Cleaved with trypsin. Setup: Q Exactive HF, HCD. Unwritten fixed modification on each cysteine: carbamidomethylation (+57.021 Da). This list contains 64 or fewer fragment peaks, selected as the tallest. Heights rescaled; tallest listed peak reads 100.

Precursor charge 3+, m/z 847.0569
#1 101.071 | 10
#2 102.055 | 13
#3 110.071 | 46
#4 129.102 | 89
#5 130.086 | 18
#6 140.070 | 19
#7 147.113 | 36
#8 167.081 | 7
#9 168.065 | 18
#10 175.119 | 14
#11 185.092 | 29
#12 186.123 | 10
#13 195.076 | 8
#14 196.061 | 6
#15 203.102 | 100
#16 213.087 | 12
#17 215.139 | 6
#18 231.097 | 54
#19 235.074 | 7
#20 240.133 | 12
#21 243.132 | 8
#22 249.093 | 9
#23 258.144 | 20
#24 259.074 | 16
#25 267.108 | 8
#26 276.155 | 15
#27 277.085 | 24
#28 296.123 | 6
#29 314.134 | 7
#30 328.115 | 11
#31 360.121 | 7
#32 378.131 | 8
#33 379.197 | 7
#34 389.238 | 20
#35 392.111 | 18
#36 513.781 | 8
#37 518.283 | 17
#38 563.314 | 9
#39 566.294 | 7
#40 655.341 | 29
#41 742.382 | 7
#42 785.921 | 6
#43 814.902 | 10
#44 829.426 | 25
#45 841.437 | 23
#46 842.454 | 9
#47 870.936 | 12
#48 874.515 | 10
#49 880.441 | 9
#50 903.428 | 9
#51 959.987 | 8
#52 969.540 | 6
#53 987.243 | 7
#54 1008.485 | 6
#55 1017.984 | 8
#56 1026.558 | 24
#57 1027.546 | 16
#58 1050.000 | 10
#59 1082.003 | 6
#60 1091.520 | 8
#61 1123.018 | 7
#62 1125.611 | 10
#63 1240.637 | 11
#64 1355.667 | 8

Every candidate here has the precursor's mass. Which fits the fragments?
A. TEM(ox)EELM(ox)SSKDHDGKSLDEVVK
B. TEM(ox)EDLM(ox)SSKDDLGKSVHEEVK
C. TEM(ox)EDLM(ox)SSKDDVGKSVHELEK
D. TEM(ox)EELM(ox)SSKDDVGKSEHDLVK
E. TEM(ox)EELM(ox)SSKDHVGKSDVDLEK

C, i.e. TEM(ox)EDLM(ox)SSKDDVGKSVHELEK. Ion types: b and y; matched: 3 for A, 10 for B, 18 for C, 3 for D and 5 for E.

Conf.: 99%
Annotated peaks: 102.055 [Imm-E], 110.071 [Imm-H], 129.102 [y1-H2O], 130.086 [y1-NH3], 147.113 [y1], 186.123 [internal GK], 203.102 [a2], 213.087 [b2-H2O], 215.139 [internal EL-CO], 231.097 [b2], 235.074 [internal M(ox)S], 243.132 [internal EL], 258.144 [y2-H2O], 259.074 [internal EM(ox)-H2O], 267.108 [internal HE], 276.155 [y2], 277.085 [internal EM(ox)], 314.134 [b3-CH4SO], 360.121 [b3-H2O], 378.131 [b3], 389.238 [y3], 392.111 [internal M(ox)ED], 513.781 [y9++], 518.283 [y4], 563.314 [y10++], 655.341 [y5], 742.382 [y13++], 785.921 [y14++], 829.426 [y15++], 841.437 [y7], 969.540 [y8], 1008.485 [y18-NH3++], 1026.558 [y9], 1125.611 [y10], 1240.637 [y11], 1355.667 [y12]